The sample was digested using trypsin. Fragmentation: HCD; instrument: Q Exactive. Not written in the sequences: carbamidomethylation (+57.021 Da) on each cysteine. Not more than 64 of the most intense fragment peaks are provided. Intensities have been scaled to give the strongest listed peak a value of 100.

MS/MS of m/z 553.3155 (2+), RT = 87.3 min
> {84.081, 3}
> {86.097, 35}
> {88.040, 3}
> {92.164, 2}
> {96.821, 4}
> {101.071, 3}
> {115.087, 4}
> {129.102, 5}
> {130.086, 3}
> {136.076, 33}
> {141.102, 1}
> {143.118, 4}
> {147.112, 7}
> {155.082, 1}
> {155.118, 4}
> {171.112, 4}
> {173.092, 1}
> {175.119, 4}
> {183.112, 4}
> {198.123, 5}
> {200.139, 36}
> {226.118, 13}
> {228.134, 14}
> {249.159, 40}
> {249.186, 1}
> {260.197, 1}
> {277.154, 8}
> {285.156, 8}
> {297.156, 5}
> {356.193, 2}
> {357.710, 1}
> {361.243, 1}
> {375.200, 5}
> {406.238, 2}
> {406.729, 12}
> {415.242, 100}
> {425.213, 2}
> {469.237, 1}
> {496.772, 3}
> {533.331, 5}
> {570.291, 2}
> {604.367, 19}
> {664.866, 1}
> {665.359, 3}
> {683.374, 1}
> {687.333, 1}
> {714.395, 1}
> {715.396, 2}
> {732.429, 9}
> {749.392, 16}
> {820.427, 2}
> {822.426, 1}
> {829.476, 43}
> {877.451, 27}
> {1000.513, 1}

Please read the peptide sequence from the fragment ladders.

Precursor m/z 553.3155 at 2+ works out to 1104.616 Da neutral mass.

y-ion series, C-terminus onward, starting at 19.018 (water plus a proton):
y1 147.112: +128.094 = K
y2 260.197: +113.085 = L/I
y3 361.243: +101.046 = T
y5 533.331: +172.088 = a gap consistent with A + T
y6 604.367: +71.036 = A
y7 732.429: +128.062 = Q
y8 829.476: +97.047 = P
From the end of the y ladder to the whole peptide (MH+): 276.15 = a gap consistent with L/I + Y

The steps fix [276.15]PQA[172.088]TLK, where a mass stands for residues that they leave open. L is written for L/I.

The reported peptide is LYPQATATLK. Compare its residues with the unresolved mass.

- LY: calculated 276.147, observed 276.15
- TA: calculated 172.085, observed 172.088
The whole peptide comes to 1104.618 Da, against 1104.616 measured.

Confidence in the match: very high
Peak annotations: imm. K-NH3 at 84.081, imm. L/I at 86.097, imm. Q at 101.071, y1-H2O at 129.102, y1-NH3 at 130.086, imm. Y at 136.076, y1 at 147.112, AT-H2O internal at 155.082, AT internal at 173.092, PQ-CO internal at 198.123, PQ internal at 226.118, a2 at 249.159, y2 at 260.197, b2 at 277.154, PQA internal at 297.156, b3-H2O at 356.193, y7-H2O++ at 357.710, y3 at 361.243, y8-H2O++ at 406.238, y8-NH3++ at 406.729, y8++ at 415.242, PQATA internal at 469.237, y9++ at 496.772, y5 at 533.331, PQATAT internal at 570.291, y6 at 604.367, y7-NH3 at 715.396, y7 at 732.429, y8 at 829.476